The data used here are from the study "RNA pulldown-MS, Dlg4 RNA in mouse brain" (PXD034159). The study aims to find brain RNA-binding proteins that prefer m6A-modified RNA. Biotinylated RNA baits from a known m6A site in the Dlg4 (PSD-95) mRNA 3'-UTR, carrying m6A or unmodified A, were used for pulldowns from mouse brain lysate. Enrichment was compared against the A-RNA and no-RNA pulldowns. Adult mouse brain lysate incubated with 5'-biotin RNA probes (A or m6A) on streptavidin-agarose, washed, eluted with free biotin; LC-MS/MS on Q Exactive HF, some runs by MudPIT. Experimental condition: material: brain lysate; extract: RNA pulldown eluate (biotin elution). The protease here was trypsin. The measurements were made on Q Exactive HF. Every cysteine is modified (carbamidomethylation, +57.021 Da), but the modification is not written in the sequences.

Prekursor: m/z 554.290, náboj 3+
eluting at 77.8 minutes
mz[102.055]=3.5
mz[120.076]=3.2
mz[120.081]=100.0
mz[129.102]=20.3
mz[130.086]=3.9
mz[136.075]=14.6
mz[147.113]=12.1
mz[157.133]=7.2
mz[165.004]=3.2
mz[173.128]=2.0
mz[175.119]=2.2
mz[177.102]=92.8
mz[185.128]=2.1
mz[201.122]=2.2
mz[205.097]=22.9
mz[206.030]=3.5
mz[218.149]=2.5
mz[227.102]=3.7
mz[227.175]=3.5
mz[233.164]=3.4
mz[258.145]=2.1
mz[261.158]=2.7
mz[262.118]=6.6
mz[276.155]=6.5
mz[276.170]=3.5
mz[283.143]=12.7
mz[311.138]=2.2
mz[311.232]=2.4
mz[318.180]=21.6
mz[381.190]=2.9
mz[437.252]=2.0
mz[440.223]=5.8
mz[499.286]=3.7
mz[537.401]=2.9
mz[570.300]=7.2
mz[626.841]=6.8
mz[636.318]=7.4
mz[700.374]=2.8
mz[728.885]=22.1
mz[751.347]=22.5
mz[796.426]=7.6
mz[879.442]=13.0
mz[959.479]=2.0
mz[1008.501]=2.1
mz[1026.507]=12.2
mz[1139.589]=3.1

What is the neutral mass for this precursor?
It comes to 1659.848 Da, via (m/z − 1.00728) × 3.

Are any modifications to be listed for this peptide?
No.

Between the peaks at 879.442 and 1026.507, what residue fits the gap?
That is a gap of 147.065, so it matches phenylalanine (F) (residue mass 147.068).

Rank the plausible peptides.
GFGFILFKDSSSVEK, 99%

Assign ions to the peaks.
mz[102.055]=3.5 imm. E
mz[120.076]=3.2 none
mz[120.081]=100.0 imm. F
mz[129.102]=20.3 y1-H2O
mz[130.086]=3.9 y1-NH3
mz[136.075]=14.6 none
mz[147.113]=12.1 y1
mz[157.133]=7.2 none
mz[165.004]=3.2 none
mz[173.128]=2.0 none
mz[175.119]=2.2 none
mz[177.102]=92.8 a2
mz[185.128]=2.1 none
mz[201.122]=2.2 none
mz[205.097]=22.9 b2
mz[206.030]=3.5 none
mz[218.149]=2.5 none
mz[227.102]=3.7 none
mz[227.175]=3.5 IL internal
mz[233.164]=3.4 FI-CO internal
mz[258.145]=2.1 y2-H2O
mz[261.158]=2.7 FI internal
mz[262.118]=6.6 b3
mz[276.155]=6.5 y2
mz[276.170]=3.5 FK internal
mz[283.143]=12.7 none
mz[311.138]=2.2 none
mz[311.232]=2.4 none
mz[318.180]=21.6 GFI internal
mz[381.190]=2.9 none
mz[437.252]=2.0 none
mz[440.223]=5.8 y8 2+
mz[499.286]=3.7 none
mz[537.401]=2.9 none
mz[570.300]=7.2 y10 2+
mz[626.841]=6.8 y11 2+
mz[636.318]=7.4 y6
mz[700.374]=2.8 y12 2+
mz[728.885]=22.1 y13 2+
mz[751.347]=22.5 y7
mz[796.426]=7.6 none
mz[879.442]=13.0 y8
mz[959.479]=2.0 none
mz[1008.501]=2.1 none
mz[1026.507]=12.2 y9
mz[1139.589]=3.1 y10